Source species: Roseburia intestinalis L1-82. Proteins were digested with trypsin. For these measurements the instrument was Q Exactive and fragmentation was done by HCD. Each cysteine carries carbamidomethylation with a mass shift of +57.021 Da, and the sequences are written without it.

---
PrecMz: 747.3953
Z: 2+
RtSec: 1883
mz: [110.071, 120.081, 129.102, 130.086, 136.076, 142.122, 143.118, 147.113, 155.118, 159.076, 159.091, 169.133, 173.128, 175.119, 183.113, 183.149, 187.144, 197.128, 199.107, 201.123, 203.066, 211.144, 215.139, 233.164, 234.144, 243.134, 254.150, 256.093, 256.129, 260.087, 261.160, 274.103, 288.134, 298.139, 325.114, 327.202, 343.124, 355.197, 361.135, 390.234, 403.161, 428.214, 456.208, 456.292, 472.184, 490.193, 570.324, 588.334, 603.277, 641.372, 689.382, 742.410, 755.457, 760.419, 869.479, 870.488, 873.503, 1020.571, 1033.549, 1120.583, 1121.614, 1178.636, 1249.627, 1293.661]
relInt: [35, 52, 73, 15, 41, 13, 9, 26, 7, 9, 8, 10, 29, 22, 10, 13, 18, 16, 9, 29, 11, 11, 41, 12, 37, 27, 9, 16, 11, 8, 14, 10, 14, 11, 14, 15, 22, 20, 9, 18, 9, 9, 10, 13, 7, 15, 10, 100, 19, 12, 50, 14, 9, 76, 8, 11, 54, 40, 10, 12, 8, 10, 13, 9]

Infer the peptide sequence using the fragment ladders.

The precursor, m/z 747.3953 with charge state 2+, has neutral mass 1492.776 Da.

From a start of water plus a proton (19.018), the y ions read from the C-terminal end:
y1 147.113: +128.095 = K
y2 234.144: +87.031 = S
y? 390.234: +156.090 = possibly R, or G + V
y? 588.334: +198.100 = possibly P + T
y? 689.382: +101.048 = T
y? 760.419: +71.037 = A
y? 873.503: +113.084 = L/I
y? 1020.571: +147.068 = F
y? 1121.614: +101.043 = T
y? 1178.636: +57.022 = G
y? 1293.661: +115.025 = D
Subtracting the last y ion from MH+: 200.12 = possibly L/I + S, or T + V

Result: (200.12 Da)DGTFLAT(198.100 Da)(156.090 Da)SK, incomplete where a mass is shown. Read L as L or I.

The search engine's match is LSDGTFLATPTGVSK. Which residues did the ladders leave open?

200.12 = LS (calculated 200.116)
198.100 = PT (calculated 198.100)
156.090 = GV (calculated 156.090)
Its calculated mass is 1492.777 Da, and the precursor gives 1492.776.

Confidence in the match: almost certain
Assignments:
  120.081 imm F
  129.102 y1-H2O
  130.086 y1-NH3
  147.113 y1
  159.076 internal GT
  173.128 a2
  183.113 b2-H2O
  199.107 internal TP
  201.123 b2
  203.066 internal SD
  233.164 internal FL-CO
  234.144 y2
  256.093 internal DGT-H2O
  256.129 internal PTG
  260.087 internal SDG
  261.160 internal FL
  274.103 internal DGT
  298.139 b3-H2O
  355.197 internal PTGV
  361.135 internal SDGT
  390.234 y4
  456.208 b5-H2O
  570.324 y6-H2O
  588.334 y6
  603.277 b6-H2O
  689.382 y7
  742.410 y8-H2O
  760.419 y8
  873.503 y9
  1020.571 y10
  1121.614 y11
  1178.636 y12
  1293.661 y13